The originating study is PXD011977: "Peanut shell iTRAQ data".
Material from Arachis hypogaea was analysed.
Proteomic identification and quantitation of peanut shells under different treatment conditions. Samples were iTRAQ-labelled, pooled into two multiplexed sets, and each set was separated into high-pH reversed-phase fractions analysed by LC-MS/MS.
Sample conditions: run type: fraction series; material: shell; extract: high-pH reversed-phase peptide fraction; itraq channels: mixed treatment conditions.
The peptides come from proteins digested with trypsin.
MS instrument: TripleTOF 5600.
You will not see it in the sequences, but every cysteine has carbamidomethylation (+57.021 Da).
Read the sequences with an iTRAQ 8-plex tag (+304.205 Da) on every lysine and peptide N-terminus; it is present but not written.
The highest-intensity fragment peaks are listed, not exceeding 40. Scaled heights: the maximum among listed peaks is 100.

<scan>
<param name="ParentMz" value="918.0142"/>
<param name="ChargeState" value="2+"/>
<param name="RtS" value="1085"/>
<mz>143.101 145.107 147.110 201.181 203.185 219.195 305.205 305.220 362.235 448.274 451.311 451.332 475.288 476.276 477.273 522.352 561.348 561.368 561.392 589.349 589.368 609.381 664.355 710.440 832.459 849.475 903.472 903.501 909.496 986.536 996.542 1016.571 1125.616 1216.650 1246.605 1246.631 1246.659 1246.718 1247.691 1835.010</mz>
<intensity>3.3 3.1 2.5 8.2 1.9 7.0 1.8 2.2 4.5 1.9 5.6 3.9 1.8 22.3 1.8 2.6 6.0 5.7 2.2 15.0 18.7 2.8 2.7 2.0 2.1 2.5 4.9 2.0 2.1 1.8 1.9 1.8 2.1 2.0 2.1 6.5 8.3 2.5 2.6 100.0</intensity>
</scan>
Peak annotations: y1 +K 451.31; y2 +A 522.35; y3 +S 609.38; y4 +T 710.44; y6 +FE 986.54; y8 +PY 1246.66; b1 +G 362.24; b2 +N 476.28; b3 +I 589.37; b5 +PY 849.48; b6 +F 996.54; b5-NH3 832.46; a2 448.27; a3 561.37; p-NH3++ 909.50; p 1835.01
Ranking:
1. GNIPYFETSAK | 0.50
2. GNLPYFETSAK | 0.50
These differ only by I and L, which have the same mass.
Precursor neutral mass: 1834.014 Da